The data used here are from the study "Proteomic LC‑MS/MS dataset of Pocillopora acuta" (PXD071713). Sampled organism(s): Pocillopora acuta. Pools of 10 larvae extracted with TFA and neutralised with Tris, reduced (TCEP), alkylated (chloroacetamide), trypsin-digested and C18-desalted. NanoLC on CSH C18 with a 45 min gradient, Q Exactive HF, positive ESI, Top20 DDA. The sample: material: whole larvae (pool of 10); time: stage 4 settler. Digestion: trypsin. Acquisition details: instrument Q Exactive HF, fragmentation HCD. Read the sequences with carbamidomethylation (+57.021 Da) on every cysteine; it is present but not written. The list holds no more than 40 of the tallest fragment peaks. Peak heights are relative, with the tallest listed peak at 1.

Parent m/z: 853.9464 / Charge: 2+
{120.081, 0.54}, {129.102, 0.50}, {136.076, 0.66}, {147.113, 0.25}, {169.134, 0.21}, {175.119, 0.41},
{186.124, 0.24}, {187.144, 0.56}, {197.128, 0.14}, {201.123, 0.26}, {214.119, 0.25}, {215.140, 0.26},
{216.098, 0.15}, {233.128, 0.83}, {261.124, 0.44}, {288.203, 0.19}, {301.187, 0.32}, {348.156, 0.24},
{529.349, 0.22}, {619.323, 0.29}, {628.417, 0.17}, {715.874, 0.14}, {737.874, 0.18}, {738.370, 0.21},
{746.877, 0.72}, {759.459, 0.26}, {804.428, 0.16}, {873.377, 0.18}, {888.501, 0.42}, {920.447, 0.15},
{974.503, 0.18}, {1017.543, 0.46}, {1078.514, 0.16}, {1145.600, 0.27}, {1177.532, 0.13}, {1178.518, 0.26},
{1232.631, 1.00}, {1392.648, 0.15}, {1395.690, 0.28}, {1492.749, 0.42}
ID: TLPYSQEEMVQIIR
Reliability: 99%
PTMs: none | Calculated mass: 1705.8709 Da | Error: +4.3 ppm | Backbone bonds with an ion: 11 of 13 | Neutral mass: 1705.878 Da | Order not fixed by the main ion series: T1-L2, Q11-I12
Fragment assignments: 136.076 (imm Y) | 175.119 (y1) | 187.144 (a2) | 197.128 (b2-H2O) | 215.140 (b2) | 216.098 (int(SQ)) | 233.128 (int(PY-CO)) | 261.124 (int(PY)) | 288.203 (y2) | 348.156 (int(PYS)) | 529.349 (y4) | 628.417 (y5) | 737.874 (y12-H2O++) | 738.370 (y12-NH3++) | 746.877 (y12++) | 759.459 (y6) | 888.501 (y7) | 1017.543 (y8) | 1145.600 (y9) | 1232.631 (y10) | 1395.690 (y11) | 1492.749 (y12)